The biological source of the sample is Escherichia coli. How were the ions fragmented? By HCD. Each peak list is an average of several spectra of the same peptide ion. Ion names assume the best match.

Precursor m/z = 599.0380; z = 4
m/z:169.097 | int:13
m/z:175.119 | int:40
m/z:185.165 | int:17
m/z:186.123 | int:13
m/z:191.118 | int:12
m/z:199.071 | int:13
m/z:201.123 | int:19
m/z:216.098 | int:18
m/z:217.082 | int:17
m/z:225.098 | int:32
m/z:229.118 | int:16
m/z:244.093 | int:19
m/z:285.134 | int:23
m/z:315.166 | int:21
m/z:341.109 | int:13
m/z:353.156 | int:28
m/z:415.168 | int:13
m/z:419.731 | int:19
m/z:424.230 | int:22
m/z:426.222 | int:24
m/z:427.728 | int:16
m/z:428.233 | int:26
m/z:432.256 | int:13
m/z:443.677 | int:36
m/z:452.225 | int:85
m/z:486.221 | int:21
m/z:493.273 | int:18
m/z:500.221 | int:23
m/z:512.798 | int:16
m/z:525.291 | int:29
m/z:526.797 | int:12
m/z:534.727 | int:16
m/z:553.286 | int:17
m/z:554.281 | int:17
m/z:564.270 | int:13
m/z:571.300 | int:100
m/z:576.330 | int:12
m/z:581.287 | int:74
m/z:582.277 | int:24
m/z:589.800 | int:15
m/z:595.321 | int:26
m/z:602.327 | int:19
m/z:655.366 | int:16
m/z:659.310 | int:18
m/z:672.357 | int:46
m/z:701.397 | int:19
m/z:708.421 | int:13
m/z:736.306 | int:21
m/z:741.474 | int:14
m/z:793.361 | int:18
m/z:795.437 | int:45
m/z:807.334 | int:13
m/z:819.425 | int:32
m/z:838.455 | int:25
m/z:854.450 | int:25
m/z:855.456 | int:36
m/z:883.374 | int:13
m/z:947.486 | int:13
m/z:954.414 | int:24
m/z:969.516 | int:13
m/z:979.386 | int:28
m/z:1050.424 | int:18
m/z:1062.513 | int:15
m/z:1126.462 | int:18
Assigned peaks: y(1) = 175.119, y(3) = 426.222, y(4) = 525.291, y(5) = 672.357, y(6) = 819.425, y(7) = 947.486, y(8) = 1062.513
Peptide: (+57.02)-AASEAVKDAALSC(+57.02)DQFFVNHR
Confidence: fair
Also possible: AASEAVK(+57.02)DAALSC(+57.02)DQFFVNHR, speculative; AASE(+57.02)AVKDAALSC(+57.02)DQFFVNHR, speculative; AASEAVKD(+57.02)AALSC(+57.02)DQFFVNHR, speculative
Protein match: Small ribosomal subunit protein uS2 (rpsB, P0A7V0) | Protein positions: 75-95 | Organism: Escherichia coli